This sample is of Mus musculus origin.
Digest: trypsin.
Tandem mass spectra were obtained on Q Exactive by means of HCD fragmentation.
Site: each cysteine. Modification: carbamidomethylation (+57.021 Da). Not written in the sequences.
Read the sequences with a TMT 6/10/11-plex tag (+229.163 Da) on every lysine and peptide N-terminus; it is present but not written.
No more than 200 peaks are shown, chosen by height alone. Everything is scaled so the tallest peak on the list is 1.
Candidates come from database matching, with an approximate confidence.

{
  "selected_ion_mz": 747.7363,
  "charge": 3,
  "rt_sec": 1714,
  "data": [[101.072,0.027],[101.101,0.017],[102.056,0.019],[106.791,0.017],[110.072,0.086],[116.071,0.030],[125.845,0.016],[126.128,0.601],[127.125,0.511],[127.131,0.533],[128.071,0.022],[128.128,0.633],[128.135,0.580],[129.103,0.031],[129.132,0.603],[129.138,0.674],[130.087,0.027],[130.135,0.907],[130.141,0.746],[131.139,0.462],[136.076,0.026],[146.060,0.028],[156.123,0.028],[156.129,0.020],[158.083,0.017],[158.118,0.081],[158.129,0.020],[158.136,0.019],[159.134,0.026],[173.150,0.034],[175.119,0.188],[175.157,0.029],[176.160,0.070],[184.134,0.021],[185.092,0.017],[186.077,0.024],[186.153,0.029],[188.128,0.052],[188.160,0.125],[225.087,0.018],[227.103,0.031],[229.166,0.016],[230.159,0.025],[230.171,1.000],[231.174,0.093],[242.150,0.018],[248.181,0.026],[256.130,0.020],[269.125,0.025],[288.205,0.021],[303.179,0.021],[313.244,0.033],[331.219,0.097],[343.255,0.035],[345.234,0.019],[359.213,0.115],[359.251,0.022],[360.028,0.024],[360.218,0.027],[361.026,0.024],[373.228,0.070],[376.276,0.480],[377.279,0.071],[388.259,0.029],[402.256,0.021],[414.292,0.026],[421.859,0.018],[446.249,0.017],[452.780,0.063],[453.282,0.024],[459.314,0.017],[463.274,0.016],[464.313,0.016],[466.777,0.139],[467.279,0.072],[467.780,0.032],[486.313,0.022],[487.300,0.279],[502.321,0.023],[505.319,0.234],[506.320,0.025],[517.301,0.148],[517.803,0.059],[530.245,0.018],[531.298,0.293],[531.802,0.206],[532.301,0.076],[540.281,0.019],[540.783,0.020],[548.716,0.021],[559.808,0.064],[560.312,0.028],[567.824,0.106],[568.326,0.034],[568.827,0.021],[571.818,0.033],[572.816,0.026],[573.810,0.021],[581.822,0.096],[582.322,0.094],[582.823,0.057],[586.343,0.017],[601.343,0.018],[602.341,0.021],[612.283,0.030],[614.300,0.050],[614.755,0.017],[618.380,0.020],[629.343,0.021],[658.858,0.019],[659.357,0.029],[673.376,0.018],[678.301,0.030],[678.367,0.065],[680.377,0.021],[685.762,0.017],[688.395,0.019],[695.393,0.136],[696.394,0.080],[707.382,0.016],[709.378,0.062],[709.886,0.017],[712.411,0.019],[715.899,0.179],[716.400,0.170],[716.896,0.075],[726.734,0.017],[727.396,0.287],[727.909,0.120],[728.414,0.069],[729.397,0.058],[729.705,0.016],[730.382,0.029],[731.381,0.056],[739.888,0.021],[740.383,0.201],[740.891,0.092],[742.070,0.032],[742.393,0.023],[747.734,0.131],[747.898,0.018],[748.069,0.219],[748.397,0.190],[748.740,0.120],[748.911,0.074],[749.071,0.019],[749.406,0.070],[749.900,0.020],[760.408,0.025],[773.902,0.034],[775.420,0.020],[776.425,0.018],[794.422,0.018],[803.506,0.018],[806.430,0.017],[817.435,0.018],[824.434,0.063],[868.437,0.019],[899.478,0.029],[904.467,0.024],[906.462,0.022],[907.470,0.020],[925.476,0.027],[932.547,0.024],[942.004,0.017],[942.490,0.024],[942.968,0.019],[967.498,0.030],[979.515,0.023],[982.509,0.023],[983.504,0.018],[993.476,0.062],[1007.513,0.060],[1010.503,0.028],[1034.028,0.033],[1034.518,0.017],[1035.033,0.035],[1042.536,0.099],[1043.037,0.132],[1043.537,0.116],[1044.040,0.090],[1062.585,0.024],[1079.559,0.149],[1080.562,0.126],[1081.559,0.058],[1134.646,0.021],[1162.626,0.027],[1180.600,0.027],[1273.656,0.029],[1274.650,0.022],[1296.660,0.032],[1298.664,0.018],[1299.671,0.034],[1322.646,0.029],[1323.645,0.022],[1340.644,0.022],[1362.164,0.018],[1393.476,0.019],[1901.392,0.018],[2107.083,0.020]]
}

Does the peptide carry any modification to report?
Yes, oxidation to kynurenine on W11.

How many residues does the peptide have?
It has 13 residues.

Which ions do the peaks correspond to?
| m/z | ion |
|---|---|
| 376.28 | y1 |
| 505.32 | y2 |
| 695.39 | y3 |
| 824.43 | y4 |
| 925.48 | y5 |
| 982.51 | y6 |
| 1079.56 | y7 |
| 540.28 | y7²⁺ |
| 1180.60 | y8 |
| 359.21 | b1 |
| 446.25 | b2 |
| 803.51 | b3 |
| 402.26 | b3²⁺ |
| 932.55 | b4 |
| 466.78 | b4²⁺ |
| 531.30 | b5²⁺ |
| 1162.63 | b6 |
| 581.82 | b6²⁺ |
| 658.86 | b8²⁺ |
| 709.38 | b9²⁺ |
| 773.90 | b10²⁺ |
| 359.25 | y1-NH3 |
| 678.37 | y3-NH3 |
| 806.43 | y4-H2O |
| 331.22 | a1 |
| 1134.65 | a6 |
| 747.73 | parent³⁺ |
| 256.13 | int TPG |
| 102.06 | imm E |
| 230.17 | cleaved tag |
| 126.13 | reporter ion |
| 127.13 | reporter ion |
| 127.13 | reporter ion |
| 128.13 | reporter ion |
| 128.14 | reporter ion |
| 129.13 | reporter ion |
| 129.14 | reporter ion |
| 130.14 | reporter ion |
| 130.14 | reporter ion |
| 131.14 | reporter ion |
| 231.17 | cleaved tag iso1 |
| 360.22 | b1 iso1 |
| 377.28 | y1 iso1 |
| 467.28 | b4²⁺ iso1 |
| 467.78 | b4²⁺ iso2 |
| 506.32 | y2 iso1 |
| 531.80 | b5²⁺ iso1 |
| 532.30 | b5²⁺ iso2 |
| 540.78 | y7²⁺ iso1 |
| 582.32 | b6²⁺ iso1 |
| 582.82 | b6²⁺ iso2 |
| 659.36 | b8²⁺ iso1 |
| 696.39 | y3 iso1 |
| 709.89 | b9²⁺ iso1 |
| 748.07 | parent³⁺ iso1 |
| 748.40 | parent³⁺ iso2 |
| 983.50 | y6 iso1 |
| 1080.56 | y7 iso1 |
| 1081.56 | y7 iso2 |

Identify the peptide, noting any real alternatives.
ESKEETPGTEW[+3.9949]EK
Posterior probability: 0.90
Other possibilities: n/a

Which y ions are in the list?
y1, y2, y3, y4, y5, y6, y7 and y8.

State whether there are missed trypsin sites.
1 left uncut: after K3.